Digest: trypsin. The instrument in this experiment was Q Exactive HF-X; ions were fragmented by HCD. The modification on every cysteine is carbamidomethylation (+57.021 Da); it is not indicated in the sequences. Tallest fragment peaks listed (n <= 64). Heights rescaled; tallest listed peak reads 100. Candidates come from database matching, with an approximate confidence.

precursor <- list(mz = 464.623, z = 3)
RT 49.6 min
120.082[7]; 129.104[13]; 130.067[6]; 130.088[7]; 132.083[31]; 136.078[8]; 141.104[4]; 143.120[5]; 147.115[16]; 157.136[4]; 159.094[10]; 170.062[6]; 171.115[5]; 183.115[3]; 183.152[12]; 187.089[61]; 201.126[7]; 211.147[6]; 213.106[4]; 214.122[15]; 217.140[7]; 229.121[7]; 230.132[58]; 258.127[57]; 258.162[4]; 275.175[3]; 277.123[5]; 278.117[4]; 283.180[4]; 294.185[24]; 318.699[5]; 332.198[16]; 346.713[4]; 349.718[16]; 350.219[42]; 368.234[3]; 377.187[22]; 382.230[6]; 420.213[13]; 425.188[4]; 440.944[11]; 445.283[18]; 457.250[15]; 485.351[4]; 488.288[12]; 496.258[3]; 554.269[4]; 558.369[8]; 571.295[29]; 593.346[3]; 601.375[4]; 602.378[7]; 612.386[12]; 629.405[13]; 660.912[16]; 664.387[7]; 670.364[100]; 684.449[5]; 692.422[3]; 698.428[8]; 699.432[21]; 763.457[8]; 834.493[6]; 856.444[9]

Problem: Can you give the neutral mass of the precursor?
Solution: It is 1390.847 Da, since (m/z − 1.00728) × 3 gives that value.

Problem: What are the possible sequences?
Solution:
- APERPLVAILGGAK | 99%

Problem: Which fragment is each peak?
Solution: 147.115: y1 | 275.175: y3 | 332.198: y4 | 445.283: y5 | 558.369: y6 | 629.405: y7 | 612.386: y12^2+ | 660.912: y13^2+ | 440.944: y13^3+ | 664.387: b6 | 763.457: b7 | 382.230: b7^2+ | 834.493: b8 | 129.104: y1-H2O | 130.088: y1-NH3 | 201.126: y2-NH3 | 141.104: a2